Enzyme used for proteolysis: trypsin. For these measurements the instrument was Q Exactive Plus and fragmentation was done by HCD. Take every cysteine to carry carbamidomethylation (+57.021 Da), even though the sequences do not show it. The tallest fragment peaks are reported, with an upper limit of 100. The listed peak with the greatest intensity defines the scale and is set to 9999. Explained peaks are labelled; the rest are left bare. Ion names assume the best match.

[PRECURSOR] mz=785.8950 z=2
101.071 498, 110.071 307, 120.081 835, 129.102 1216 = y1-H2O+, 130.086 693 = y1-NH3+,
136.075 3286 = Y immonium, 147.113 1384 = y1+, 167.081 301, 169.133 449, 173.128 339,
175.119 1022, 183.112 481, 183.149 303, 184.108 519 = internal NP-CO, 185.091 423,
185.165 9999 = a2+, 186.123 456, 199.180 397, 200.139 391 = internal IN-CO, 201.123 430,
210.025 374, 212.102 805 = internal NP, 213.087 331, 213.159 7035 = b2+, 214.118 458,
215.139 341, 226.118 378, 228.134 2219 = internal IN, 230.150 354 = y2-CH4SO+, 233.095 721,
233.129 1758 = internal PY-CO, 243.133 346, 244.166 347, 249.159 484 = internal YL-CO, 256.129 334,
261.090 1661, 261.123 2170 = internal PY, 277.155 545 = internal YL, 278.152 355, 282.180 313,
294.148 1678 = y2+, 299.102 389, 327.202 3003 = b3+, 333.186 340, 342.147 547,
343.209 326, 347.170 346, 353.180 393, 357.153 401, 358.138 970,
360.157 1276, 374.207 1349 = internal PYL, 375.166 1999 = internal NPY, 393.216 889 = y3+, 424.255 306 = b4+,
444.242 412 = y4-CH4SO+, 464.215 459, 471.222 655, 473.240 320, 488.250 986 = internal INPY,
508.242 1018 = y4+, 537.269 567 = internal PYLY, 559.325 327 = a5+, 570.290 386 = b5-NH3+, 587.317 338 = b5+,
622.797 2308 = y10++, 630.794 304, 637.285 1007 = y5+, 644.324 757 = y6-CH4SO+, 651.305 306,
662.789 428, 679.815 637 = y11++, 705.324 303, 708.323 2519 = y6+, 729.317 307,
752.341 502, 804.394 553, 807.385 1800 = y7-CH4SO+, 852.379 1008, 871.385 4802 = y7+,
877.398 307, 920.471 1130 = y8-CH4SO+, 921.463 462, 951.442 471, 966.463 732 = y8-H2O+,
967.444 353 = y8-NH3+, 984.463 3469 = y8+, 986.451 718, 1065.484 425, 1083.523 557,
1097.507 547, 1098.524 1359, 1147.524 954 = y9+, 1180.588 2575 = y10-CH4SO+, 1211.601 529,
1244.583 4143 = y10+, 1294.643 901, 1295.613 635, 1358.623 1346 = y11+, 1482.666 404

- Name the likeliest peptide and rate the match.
  VINPYLYAEDVM[+15.9949]K [confident, 99%]

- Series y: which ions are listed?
  y1, y2, y3, y4, y5, y6, y7, y8, y9, y10 and y11.

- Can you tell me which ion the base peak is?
  m/z 185.165 is a2+: the first 2 residues (VI), charge 1+, minus CO.